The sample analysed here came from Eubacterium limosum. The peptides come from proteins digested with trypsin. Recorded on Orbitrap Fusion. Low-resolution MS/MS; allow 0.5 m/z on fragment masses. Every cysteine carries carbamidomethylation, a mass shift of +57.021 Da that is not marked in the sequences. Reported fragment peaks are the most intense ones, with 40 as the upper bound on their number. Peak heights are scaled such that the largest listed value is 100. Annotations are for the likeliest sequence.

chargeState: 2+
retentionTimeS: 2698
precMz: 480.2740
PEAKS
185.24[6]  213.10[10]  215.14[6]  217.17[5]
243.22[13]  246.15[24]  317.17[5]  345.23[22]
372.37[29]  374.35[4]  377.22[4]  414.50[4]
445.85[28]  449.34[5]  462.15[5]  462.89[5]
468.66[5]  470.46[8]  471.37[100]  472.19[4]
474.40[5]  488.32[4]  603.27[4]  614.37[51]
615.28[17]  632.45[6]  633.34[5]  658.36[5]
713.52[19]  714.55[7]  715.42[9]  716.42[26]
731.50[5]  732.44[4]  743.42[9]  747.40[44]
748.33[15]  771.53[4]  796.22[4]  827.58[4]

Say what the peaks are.
y2+ +VK 246.15 | y3+ +A 317.17 | y7+ 747.40 | y7++ 374.35 | b2+ +LV 213.10 | a2+ 185.24 | p-H2O++ 471.37 | y7+ iso1 748.33

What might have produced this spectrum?
LVTAEEAVK
Chance of being right: 0.95

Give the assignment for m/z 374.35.
m/z 374.35 is due to y7++, that is, the last 7 residues (TAEEAVK), charge 2+.